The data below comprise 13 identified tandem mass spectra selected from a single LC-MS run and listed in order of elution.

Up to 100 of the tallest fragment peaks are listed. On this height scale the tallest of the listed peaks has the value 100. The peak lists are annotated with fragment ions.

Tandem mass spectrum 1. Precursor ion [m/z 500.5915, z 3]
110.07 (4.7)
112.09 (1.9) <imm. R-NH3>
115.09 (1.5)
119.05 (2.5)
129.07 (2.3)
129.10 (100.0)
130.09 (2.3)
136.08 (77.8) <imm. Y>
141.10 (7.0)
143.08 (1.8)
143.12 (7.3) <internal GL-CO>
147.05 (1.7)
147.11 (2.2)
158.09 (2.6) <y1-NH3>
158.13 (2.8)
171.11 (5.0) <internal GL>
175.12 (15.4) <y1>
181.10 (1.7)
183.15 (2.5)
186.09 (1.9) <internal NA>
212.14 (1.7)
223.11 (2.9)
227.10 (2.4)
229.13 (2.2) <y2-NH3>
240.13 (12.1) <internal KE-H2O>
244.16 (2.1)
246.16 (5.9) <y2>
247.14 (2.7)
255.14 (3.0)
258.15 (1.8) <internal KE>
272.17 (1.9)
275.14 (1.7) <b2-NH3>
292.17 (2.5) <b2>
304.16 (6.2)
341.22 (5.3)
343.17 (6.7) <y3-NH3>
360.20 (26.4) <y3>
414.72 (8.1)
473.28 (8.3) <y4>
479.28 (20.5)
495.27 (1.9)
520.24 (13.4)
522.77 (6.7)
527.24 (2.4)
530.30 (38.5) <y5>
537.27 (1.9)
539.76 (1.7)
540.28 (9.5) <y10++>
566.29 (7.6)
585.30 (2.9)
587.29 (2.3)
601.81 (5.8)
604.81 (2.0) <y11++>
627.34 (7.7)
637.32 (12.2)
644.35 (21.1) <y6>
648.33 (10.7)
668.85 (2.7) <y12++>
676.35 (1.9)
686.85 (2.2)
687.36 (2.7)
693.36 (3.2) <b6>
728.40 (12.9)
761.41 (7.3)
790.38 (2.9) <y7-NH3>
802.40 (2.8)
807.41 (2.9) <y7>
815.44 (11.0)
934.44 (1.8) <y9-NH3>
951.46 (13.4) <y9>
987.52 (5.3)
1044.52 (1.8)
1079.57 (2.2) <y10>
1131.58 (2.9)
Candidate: YKEKGSYNGLNAR
Estimated probability: 0.99
Error: -0.1 ppm; Bond coverage: 11 of 12; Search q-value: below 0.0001

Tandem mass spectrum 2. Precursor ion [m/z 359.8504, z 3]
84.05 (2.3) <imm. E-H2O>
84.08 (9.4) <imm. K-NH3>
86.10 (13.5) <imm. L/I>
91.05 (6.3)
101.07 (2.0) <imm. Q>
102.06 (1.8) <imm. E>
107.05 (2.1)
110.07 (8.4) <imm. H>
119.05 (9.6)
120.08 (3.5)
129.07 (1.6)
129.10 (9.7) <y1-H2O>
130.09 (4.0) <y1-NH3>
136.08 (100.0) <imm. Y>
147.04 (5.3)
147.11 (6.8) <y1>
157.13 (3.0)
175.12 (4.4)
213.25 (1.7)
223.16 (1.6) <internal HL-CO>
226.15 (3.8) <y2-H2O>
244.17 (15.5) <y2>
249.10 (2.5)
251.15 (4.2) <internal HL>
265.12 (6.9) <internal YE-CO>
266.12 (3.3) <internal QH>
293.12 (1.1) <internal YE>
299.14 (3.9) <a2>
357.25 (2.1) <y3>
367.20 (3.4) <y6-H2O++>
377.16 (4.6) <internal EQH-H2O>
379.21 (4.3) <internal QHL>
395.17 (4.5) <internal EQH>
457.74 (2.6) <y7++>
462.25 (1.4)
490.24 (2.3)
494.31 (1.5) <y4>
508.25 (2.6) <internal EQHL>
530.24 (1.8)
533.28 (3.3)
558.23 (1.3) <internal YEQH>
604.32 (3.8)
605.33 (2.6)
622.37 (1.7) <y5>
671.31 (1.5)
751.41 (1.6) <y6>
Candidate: YYEQHLPK
Estimated probability: 0.99
Error: +0.3 ppm; Bond coverage: 7 of 7; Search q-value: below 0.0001

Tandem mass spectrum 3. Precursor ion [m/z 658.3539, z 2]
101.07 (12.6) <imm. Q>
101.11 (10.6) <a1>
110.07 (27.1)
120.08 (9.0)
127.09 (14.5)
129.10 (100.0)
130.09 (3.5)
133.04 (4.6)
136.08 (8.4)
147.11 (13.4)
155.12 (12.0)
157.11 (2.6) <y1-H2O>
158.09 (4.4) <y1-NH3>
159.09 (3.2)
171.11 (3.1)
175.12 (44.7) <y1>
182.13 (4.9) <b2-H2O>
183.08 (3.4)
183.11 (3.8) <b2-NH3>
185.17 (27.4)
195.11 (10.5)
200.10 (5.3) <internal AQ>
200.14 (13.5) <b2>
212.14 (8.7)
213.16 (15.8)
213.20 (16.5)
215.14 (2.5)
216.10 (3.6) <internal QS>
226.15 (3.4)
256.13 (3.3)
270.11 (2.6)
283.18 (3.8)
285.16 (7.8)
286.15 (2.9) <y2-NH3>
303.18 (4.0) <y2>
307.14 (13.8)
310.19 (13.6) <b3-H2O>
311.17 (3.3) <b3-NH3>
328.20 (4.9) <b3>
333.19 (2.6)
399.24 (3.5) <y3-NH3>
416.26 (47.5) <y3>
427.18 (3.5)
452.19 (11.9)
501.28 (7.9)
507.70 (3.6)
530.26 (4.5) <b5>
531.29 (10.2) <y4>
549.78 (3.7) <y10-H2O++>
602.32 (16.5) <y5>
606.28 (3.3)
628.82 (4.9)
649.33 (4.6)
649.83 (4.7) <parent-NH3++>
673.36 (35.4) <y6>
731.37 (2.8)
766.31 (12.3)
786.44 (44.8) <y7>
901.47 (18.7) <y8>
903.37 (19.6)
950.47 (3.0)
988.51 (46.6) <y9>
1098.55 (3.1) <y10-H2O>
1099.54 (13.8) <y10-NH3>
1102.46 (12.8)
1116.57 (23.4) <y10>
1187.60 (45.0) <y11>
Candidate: KAQSDLAADLQR
Estimated probability: 0.99
Error: +3.1 ppm; Bond coverage: 11 of 11; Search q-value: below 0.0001

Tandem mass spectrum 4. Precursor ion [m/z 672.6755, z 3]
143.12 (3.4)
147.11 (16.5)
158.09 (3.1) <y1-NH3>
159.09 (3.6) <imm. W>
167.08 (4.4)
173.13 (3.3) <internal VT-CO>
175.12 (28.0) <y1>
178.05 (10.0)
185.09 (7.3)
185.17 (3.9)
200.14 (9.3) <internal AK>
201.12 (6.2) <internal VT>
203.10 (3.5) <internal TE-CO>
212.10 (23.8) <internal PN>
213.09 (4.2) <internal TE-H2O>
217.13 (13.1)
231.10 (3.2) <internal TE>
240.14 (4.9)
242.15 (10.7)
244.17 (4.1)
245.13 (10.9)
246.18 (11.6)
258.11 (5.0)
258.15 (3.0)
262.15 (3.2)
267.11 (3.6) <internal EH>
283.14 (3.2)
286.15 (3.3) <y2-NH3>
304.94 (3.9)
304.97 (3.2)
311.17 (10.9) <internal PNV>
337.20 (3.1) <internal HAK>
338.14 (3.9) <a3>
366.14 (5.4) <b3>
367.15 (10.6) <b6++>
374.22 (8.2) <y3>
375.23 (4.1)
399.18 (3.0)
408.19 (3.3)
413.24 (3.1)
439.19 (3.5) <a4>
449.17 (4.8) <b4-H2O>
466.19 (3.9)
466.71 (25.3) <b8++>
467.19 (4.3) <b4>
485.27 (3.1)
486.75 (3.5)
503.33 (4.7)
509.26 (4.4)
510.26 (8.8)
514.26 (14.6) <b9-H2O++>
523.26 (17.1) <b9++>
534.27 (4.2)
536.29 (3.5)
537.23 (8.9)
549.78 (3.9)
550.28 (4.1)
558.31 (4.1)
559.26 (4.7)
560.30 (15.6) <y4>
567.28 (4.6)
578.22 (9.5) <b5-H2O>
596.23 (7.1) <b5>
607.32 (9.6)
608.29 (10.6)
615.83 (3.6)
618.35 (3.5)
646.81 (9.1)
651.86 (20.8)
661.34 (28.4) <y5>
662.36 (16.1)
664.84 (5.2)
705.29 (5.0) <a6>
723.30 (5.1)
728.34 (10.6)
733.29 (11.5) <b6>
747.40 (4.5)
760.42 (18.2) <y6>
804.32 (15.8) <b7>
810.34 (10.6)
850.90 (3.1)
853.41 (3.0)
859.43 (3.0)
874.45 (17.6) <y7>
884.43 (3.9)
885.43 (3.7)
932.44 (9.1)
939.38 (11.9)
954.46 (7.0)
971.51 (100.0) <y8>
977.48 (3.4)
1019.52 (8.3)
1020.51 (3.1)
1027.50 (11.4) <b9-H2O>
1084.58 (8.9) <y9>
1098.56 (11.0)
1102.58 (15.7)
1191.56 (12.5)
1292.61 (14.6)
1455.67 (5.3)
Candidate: (+42.01)-ADHTEHAKIPNVTWAQR
Estimated probability: 0.99
Error: +3.6 ppm; Bond coverage: 13 of 16; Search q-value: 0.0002

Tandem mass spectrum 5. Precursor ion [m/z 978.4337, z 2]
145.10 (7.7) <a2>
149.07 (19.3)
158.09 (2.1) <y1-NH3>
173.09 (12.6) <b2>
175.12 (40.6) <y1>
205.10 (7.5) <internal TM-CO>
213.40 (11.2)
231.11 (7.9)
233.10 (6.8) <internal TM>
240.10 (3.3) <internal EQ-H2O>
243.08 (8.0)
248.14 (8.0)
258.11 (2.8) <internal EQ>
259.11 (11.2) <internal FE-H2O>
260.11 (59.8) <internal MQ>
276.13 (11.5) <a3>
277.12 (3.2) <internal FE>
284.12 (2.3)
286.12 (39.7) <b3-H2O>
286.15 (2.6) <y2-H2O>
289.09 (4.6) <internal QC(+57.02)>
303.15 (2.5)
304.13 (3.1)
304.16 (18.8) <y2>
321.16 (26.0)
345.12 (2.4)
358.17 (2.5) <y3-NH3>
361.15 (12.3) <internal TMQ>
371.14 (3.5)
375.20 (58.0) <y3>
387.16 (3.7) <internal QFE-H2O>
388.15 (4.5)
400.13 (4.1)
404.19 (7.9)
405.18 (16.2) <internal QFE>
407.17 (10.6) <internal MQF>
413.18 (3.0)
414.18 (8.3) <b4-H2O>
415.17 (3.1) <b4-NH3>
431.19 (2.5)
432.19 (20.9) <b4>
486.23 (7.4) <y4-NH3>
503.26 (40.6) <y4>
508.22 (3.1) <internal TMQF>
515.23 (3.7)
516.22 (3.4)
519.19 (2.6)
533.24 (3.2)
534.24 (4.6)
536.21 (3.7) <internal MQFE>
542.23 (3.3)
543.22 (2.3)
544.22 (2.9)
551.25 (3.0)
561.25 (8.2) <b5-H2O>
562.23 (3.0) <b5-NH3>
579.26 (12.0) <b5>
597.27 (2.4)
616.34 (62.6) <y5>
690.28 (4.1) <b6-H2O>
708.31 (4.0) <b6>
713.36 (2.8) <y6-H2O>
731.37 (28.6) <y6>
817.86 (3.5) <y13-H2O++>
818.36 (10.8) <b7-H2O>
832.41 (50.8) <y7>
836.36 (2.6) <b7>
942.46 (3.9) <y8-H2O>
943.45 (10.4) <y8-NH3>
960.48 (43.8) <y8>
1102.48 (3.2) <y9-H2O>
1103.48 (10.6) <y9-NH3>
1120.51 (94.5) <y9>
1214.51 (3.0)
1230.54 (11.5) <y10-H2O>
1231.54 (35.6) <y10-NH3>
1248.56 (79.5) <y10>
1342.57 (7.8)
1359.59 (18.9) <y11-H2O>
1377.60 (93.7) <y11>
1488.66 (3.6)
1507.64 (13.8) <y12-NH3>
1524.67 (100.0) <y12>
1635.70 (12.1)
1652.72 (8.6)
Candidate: ATMQFEQC(+57.02)QTDLQAER
Estimated probability: 0.99
Error: +0.8 ppm; Bond coverage: 13 of 15; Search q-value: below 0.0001

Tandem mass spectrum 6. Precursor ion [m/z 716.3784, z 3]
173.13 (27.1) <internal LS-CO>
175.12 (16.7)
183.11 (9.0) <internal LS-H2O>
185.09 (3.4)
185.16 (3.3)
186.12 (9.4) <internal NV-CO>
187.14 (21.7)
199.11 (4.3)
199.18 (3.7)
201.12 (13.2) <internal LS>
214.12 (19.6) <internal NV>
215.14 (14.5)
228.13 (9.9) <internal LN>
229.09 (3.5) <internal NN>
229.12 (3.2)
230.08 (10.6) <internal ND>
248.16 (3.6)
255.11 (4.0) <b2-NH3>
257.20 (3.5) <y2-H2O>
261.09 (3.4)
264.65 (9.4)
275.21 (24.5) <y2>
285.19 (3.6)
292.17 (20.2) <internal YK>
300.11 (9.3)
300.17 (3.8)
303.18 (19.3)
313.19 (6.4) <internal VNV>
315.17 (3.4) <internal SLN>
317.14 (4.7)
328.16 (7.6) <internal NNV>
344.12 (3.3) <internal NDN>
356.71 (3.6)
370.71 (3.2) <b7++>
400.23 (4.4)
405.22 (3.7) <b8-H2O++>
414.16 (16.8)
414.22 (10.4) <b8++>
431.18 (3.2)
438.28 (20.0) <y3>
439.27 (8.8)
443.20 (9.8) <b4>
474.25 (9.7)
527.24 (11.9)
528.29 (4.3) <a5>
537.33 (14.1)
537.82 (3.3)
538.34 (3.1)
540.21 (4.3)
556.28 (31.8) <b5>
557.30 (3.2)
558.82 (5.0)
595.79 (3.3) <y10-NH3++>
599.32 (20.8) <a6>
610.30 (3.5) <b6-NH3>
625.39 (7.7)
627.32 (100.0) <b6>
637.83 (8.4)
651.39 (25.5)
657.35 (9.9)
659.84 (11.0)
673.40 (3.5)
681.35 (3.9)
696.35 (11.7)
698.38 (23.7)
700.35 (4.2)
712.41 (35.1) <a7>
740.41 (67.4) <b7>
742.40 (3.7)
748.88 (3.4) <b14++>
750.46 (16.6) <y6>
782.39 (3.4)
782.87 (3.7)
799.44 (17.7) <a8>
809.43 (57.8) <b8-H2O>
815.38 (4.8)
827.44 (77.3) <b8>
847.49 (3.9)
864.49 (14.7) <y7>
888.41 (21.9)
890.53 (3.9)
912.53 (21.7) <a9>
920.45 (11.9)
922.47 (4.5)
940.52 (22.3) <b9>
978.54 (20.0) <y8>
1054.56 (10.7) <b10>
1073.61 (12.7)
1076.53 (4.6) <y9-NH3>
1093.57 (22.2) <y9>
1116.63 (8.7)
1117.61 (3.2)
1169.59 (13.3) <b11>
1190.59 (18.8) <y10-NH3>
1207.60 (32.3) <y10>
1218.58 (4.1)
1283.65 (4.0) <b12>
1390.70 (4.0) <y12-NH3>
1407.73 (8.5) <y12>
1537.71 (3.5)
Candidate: DRNGLALSLNDNNVNVYKK
Estimated probability: 0.98
Error: +0.1 ppm; Bond coverage: 13 of 18; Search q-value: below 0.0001

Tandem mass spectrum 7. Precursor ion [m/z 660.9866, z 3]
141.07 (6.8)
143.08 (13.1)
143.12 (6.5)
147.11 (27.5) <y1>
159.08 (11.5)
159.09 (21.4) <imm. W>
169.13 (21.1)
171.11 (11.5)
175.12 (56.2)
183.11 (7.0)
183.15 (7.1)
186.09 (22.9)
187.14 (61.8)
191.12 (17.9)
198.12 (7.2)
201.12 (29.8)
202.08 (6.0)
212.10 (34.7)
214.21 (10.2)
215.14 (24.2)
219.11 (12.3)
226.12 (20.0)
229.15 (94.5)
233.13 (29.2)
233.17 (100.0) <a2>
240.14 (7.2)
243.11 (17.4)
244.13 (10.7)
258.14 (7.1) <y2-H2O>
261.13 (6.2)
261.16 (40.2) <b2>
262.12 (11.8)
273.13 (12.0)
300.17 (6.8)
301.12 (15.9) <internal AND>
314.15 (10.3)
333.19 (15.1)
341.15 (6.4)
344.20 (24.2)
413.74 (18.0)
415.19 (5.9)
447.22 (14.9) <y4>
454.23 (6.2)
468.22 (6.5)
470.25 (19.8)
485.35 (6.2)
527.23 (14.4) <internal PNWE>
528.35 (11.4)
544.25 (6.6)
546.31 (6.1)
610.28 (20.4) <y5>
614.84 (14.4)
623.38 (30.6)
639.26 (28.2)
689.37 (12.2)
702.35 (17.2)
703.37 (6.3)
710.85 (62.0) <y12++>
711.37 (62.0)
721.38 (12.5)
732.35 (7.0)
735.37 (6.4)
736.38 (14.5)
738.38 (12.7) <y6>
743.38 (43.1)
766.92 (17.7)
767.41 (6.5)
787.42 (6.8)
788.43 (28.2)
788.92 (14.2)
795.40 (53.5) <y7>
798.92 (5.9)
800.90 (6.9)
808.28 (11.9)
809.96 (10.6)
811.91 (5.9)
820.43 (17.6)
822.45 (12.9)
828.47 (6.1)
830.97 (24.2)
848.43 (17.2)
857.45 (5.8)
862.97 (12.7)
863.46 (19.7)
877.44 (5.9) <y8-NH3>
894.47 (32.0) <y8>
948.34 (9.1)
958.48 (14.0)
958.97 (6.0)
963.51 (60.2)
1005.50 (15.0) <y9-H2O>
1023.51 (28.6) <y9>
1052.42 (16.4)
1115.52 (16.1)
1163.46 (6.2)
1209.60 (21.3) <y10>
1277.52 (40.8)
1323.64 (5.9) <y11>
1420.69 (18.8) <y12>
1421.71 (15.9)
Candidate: LFANDPNWEVGKYNGEK
Estimated probability: 0.99
Error: +0.1 ppm; Bond coverage: 11 of 16; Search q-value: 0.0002
Probably mixed in: AATGGQAFPQC(+57.02)C(+57.02)FDHWK (3+), giving b2 143.08, b3 244.13, y2 333.19, y3 470.25, y7 1052.42, y9 1277.52

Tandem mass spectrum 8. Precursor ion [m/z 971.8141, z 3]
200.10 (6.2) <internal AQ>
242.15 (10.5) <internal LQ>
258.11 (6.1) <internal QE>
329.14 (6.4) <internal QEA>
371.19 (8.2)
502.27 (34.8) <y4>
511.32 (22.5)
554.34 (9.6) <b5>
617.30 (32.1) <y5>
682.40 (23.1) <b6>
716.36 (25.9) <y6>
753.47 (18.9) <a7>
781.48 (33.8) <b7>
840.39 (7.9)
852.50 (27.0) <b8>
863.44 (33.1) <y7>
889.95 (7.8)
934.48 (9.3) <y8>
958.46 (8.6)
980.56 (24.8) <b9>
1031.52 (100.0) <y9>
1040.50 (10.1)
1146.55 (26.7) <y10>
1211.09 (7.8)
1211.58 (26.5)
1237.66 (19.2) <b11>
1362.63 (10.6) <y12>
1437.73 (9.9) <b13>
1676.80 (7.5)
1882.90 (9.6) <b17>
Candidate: ANRVLQVAQQEAENSEDPAFVDNVNR
Estimated probability: 0.90
Error: +6.6 ppm; Bond coverage: 15 of 25; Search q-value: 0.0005

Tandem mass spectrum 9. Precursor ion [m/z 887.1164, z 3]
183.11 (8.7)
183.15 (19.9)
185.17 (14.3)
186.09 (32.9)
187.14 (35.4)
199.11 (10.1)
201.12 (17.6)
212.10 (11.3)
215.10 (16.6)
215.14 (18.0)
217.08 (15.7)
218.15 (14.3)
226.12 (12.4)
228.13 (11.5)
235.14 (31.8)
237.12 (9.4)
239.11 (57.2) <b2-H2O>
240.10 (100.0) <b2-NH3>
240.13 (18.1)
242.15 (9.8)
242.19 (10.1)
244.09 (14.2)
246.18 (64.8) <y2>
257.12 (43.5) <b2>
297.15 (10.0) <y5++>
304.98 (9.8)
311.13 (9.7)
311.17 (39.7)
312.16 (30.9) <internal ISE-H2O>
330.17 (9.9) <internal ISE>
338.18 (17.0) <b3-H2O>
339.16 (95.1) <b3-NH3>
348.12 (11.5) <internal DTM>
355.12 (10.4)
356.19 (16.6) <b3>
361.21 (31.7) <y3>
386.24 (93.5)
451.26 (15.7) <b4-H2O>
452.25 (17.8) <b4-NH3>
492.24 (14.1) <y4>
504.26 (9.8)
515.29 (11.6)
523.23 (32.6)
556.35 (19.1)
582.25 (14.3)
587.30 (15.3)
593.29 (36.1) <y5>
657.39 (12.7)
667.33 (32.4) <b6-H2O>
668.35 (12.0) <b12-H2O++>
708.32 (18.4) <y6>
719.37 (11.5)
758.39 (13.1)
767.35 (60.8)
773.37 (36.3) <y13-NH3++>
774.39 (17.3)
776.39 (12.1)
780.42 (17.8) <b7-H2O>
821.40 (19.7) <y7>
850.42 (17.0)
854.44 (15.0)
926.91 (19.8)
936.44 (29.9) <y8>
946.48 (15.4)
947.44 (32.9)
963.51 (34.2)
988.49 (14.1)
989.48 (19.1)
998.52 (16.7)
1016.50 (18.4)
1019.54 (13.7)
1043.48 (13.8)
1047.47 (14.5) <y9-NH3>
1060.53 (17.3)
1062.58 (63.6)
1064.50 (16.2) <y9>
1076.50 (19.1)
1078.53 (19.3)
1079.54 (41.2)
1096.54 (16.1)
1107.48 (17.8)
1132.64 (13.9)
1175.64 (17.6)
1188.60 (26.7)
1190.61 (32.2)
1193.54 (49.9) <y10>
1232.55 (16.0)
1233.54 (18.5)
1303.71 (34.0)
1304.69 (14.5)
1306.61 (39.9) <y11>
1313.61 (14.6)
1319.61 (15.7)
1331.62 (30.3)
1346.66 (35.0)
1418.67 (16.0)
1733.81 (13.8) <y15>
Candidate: QQVISEIKGNQQLEQDLDTMDVK
Estimated probability: 0.99
Error: +3.9 ppm; Bond coverage: 13 of 22; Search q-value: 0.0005
Probably mixed in: HAGQEPFPTIYVDGADGQNFEPAAK (3+), giving y2 218.15, y4 386.24, y5 515.29, b7 767.35, y7 776.39, y10 1076.50, b10 1078.53

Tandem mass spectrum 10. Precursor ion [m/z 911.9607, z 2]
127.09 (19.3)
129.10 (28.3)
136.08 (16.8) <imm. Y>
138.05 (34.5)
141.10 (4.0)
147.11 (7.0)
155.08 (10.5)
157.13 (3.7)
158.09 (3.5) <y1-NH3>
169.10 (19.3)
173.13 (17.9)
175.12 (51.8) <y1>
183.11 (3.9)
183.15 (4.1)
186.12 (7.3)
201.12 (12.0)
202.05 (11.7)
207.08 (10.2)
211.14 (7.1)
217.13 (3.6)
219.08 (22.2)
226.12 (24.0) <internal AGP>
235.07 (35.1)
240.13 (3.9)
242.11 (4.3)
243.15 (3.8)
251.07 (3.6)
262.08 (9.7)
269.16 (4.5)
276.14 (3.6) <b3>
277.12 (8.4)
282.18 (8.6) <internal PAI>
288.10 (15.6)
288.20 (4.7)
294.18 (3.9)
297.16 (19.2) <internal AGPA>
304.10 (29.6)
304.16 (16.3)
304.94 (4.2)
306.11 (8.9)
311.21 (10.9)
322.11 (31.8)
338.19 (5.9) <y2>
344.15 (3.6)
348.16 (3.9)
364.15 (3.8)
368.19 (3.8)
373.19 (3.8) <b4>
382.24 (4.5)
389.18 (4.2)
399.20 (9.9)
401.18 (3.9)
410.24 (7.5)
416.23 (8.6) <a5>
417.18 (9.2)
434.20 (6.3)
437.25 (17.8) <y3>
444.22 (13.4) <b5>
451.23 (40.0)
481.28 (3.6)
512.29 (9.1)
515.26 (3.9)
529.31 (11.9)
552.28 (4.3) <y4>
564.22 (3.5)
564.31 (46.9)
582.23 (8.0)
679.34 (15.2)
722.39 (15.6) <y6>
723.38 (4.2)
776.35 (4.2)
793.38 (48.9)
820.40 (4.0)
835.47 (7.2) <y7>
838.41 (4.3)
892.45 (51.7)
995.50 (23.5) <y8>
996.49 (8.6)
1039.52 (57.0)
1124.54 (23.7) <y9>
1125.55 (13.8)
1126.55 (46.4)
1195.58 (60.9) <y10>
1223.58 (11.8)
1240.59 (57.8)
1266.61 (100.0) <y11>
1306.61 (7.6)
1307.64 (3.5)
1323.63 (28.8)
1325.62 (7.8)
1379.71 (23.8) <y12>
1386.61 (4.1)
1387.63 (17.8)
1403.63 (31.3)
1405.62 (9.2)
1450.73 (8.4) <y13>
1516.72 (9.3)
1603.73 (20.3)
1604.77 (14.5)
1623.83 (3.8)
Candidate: FAGPAIAAEC(+57.02)IGLDVYR
Estimated probability: 0.99
Error: -0.8 ppm; Bond coverage: 13 of 16; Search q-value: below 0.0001

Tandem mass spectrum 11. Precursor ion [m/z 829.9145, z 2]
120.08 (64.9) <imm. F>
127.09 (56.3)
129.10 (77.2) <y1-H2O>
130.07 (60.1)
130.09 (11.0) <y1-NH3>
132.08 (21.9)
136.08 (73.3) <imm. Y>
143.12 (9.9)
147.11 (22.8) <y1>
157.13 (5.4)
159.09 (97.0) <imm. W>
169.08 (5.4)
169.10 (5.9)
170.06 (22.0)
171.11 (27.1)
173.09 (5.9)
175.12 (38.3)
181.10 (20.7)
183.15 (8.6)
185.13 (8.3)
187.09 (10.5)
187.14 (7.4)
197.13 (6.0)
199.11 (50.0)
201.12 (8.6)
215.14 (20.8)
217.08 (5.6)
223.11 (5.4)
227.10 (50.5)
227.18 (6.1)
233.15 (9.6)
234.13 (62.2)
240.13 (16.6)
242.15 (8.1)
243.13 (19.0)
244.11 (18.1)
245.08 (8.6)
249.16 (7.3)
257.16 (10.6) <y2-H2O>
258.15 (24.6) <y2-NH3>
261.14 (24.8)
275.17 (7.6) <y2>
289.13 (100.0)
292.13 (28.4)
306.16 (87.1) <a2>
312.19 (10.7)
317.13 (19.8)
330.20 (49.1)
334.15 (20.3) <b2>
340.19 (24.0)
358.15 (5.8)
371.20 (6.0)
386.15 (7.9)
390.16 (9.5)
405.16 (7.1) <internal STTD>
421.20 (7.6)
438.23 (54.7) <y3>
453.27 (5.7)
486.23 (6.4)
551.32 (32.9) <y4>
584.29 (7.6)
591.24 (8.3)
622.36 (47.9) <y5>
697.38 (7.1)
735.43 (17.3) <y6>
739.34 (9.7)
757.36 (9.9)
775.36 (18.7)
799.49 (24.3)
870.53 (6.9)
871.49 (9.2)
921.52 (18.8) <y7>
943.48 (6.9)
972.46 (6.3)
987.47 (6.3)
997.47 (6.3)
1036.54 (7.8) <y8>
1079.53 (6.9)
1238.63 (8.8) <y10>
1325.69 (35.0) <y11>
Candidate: WFSTTDWIAIYQK
Estimated probability: 0.99
Error: +0.2 ppm; Bond coverage: 10 of 12; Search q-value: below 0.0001

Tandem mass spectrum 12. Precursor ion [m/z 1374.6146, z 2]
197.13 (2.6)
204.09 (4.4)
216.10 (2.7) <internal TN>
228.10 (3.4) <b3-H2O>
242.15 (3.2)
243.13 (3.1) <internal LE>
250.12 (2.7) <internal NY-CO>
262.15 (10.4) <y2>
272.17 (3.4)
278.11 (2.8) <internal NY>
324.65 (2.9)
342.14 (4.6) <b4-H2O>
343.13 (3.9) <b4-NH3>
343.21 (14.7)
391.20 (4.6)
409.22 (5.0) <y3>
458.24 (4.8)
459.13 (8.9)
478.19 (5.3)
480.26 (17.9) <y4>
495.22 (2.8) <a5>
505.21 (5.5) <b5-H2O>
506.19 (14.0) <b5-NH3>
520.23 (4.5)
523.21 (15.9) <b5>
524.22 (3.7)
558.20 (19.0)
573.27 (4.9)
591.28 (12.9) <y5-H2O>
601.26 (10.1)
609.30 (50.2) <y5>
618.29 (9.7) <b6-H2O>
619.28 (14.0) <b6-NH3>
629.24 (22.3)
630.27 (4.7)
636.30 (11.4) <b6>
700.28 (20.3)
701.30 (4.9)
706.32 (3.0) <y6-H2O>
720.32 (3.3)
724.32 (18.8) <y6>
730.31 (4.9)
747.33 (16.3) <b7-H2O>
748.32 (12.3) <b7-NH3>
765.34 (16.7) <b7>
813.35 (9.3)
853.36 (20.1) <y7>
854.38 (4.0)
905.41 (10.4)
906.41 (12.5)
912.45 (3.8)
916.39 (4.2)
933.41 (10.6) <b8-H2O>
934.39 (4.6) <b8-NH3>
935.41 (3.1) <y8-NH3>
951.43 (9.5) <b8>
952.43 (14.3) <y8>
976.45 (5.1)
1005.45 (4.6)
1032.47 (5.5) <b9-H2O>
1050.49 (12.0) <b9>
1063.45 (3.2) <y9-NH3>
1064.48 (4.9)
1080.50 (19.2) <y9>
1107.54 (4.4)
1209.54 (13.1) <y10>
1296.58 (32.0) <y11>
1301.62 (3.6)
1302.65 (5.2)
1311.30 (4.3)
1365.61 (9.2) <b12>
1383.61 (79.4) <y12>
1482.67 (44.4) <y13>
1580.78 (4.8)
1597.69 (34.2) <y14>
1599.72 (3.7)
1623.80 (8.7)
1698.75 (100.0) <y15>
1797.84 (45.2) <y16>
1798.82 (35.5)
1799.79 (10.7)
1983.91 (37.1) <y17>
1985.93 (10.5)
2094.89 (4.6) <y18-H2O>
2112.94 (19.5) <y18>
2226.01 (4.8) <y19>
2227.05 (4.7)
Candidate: SGTNYLEWVTDVSSEQVEDEAFSR
Estimated probability: 0.99
Error: -1.9 ppm; Bond coverage: 18 of 23; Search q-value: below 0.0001

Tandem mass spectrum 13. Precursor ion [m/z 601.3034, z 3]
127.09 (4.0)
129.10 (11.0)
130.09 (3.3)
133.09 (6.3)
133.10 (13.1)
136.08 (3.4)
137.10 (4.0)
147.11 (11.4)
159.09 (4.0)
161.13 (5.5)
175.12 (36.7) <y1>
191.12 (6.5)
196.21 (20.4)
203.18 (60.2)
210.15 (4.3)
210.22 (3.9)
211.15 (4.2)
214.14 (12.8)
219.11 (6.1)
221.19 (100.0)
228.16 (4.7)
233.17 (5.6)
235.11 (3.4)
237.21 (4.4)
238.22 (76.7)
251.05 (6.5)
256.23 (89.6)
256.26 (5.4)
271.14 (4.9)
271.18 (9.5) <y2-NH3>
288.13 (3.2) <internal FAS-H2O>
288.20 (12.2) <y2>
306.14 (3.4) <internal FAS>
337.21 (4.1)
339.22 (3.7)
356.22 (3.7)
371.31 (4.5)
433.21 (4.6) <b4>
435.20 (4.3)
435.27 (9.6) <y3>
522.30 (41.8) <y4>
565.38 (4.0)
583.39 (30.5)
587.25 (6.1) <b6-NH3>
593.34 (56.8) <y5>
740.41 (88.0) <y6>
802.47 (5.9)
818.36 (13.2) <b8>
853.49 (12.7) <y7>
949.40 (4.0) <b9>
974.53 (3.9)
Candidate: FGVENGVDMIFASFIR
Estimated probability: 0.99
Error: +0.8 ppm; Bond coverage: 9 of 15; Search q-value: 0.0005

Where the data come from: This sample is of Dreissena polymorpha origin. The protease used was trypsin. Mass spectrometer used: Q Exactive HF.